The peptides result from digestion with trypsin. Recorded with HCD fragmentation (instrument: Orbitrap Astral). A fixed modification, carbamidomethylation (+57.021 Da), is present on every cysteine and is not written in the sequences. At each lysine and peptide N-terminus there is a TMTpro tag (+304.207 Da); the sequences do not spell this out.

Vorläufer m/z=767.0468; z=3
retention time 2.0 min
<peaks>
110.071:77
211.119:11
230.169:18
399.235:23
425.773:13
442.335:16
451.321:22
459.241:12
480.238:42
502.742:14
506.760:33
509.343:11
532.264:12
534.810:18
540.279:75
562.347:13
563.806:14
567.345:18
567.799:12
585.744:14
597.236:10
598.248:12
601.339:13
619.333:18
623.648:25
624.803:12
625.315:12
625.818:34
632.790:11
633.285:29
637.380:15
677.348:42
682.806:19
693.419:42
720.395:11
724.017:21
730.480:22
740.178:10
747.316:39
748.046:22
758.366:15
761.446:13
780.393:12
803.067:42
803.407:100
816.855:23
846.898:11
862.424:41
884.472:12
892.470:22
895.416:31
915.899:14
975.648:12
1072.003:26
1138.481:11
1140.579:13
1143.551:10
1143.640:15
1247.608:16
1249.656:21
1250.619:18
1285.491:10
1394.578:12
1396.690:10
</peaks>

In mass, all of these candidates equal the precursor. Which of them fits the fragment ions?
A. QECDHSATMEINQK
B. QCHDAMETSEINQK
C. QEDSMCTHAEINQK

Which one? C, QEDSMCTHAEINQK. In terms of matched b and y ions, the counts are 4 for A, 4 for B and 7 for C.

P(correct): 0.99
Ions assigned:
mz,ion
451.321,y1
693.419,y3
1143.640,y7
677.348,b3
895.416,b5
682.806,b9++
747.316,b10++
562.347,y2-NH3
563.806,y7-NH3++
1138.481,b7-H2O
915.899,b13-H2O++
110.071,immonium H